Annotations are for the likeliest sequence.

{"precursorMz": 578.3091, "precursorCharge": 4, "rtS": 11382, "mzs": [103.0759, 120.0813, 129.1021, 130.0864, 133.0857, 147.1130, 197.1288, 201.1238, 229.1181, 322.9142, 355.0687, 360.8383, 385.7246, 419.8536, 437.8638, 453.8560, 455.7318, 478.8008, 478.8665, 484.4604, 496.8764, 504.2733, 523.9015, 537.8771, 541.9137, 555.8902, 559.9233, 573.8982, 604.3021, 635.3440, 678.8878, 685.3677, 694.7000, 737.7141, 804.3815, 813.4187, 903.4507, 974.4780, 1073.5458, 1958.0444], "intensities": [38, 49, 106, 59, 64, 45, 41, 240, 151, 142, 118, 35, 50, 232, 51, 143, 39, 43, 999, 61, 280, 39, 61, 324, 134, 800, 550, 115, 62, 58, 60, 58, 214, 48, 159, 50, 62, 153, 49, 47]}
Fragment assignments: 147.1130 -> y1 +K, 604.3021 -> y5, 804.3815 -> y7 +AE, 903.4507 -> y8 +V, 974.4780 -> y9 +A, 1073.5458 -> y10 +V, 635.3440 -> y12++ +PV, 694.7000 -> y20+++, 737.7141 -> y21+++ +E, 229.1181 -> b2 +VE, 129.1021 -> y1-H2O, 130.0864 -> y1-NH3, 201.1238 -> a2
Call: VEAARLSAQDPVVAVAEDGREK
Confidence: 90%
Competing matches: none
Modifications: none
Calculated monoisotopic mass: 2309.1975 Da
Mass error: +4.2 ppm
Bond coverage: 9 of 21
Protein match: Solute carrier family 38 member 10 (SLC38A10, Q9HBR0)
Organism: Homo sapiens
Observed mass: 2309.207 Da

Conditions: Taxon: Homo sapiens. Conditions of this sample: material: colorectal tissue, microdissected cells (FFPE); clinical group: cancer. The digesting enzyme was trypsin. Fragmentation type: HCD.